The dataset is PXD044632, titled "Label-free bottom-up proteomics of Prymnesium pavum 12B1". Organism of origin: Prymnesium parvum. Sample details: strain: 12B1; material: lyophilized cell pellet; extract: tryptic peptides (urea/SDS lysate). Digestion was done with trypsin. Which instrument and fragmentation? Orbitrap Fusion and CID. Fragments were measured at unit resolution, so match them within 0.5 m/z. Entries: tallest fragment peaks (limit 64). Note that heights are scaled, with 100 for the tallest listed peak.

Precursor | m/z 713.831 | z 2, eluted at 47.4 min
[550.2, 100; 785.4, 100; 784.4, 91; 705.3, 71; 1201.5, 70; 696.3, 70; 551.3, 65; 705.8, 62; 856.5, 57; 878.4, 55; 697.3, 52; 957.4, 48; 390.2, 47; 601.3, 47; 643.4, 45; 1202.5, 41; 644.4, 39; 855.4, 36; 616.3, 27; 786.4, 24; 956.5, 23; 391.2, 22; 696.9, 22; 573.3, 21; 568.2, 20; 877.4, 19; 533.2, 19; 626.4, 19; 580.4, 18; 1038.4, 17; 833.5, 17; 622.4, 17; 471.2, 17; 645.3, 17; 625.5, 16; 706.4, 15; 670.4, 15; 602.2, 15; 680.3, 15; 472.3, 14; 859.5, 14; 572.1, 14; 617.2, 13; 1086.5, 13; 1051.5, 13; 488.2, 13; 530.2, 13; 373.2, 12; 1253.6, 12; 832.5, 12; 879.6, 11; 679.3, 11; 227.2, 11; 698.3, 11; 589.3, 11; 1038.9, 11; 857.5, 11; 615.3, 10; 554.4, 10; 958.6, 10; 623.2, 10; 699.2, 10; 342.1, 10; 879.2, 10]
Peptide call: IIDETAAYC(cam)SQR - almost certain
Theoretical neutral mass: 1425.6558 Da
Bonds covered: 7 of 11
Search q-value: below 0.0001
Protein match: Acyl-CoA dehydrogenase (AB1Y20_011597, A0AB34IK87)
Taxon: Prymnesium parvum
Residues whose order the peaks leave open: A7-Y8, S10-R12
Annotated peaks:
[550.2, 100 = y4; 785.4, 100 = ?; 784.4, 91 = y6; 705.3, 71 = ?; 1201.5, 70 = ?; 696.3, 70 = b7-H2O or y5-NH3; 551.3, 65 = ?; 705.8, 62 = precursor-NH3 2+; 856.5, 57 = ?; 878.4, 55 = ?; 697.3, 52 = ?; 957.4, 48 = ?; 390.2, 47 = y3; 601.3, 47 = ?; 643.4, 45 = b6; 1202.5, 41 = ?; 644.4, 39 = ?; 855.4, 36 = y7; 616.3, 27 = ?; 786.4, 24 = ?; 956.5, 23 = y8; 391.2, 22 = ?; 696.9, 22 = ?; 573.3, 21 = ?; 568.2, 20 = ?; 877.4, 19 = b8; 533.2, 19 = y4-NH3; 626.4, 19 = ?; 580.4, 18 = ?; 1038.4, 17 = ?; 833.5, 17 = ?; 622.4, 17 = ?; 471.2, 17 = b4; 645.3, 17 = ?; 625.5, 16 = ?; 706.4, 15 = ?; 670.4, 15 = ?; 602.2, 15 = ?; 680.3, 15 = ?; 472.3, 14 = ?; 859.5, 14 = b8-H2O; 572.1, 14 = ?; 617.2, 13 = ?; 1086.5, 13 = ?; 1051.5, 13 = ?; 488.2, 13 = ?; 530.2, 13 = ?; 373.2, 12 = y3-NH3; 1253.6, 12 = ?; 832.5, 12 = ?; 879.6, 11 = ?; 679.3, 11 = ?; 227.2, 11 = b2; 698.3, 11 = ?; 589.3, 11 = ?; 1038.9, 11 = ?; 857.5, 11 = ?; 615.3, 10 = ?; 554.4, 10 = b5-H2O; 958.6, 10 = ?; 623.2, 10 = ?; 699.2, 10 = ?; 342.1, 10 = b3; 879.2, 10 = ?]